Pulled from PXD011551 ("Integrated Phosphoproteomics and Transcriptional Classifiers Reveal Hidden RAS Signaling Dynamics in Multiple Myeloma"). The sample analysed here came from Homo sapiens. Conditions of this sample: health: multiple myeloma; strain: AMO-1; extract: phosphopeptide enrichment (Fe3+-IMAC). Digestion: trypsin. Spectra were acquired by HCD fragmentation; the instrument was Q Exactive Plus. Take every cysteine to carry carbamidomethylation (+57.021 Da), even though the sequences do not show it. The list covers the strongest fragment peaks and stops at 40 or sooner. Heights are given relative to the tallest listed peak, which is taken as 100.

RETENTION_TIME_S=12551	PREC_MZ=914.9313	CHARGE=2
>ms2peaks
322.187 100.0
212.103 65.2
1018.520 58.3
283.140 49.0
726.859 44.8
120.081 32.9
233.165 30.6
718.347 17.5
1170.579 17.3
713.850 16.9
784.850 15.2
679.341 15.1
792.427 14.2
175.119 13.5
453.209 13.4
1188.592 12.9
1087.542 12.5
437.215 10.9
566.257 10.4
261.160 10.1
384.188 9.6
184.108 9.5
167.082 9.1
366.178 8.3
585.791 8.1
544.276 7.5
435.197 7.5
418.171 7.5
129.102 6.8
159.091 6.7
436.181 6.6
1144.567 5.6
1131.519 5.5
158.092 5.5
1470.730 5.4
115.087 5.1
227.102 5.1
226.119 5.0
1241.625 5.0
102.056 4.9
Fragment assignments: 175.119 (y1 +R) | 322.187 (y2 +F) | 437.215 (y3 +D) | 566.257 (y4 +E) | 679.341 (y5 +L) | 792.427 (y6 +L) | 1018.520 (y8 +PE) | 784.850 (y13 2+) | 261.160 (b2 +LF) | 158.092 (y1-NH3) | 1087.542 (y9-H3PO4) | 544.276 (y9-H3PO4 2+) | 1188.592 (y10-H3PO4) | 1470.730 (y13-H3PO4) | 233.165 (a2) | 184.108 (int. PN-CO) | 212.103 (int. PN) | 227.102 (int. PE) | 283.140 (int. PNA) | 384.188 (int. PNAT) | 102.056 (imm. E) | 120.081 (imm. F)
What it could be:
1. LFPNATS(ph)PELLEDFR: 0.99
Mods: phosphorylation on S7
Chemical formula: C80H122N19O28P
Calculated mass: 1827.8444 Da
Cleavages seen: 8 of 14
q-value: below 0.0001
Protein: Microtubule organization protein AKNA (AKNA, Q7Z591)
Residues: 46-60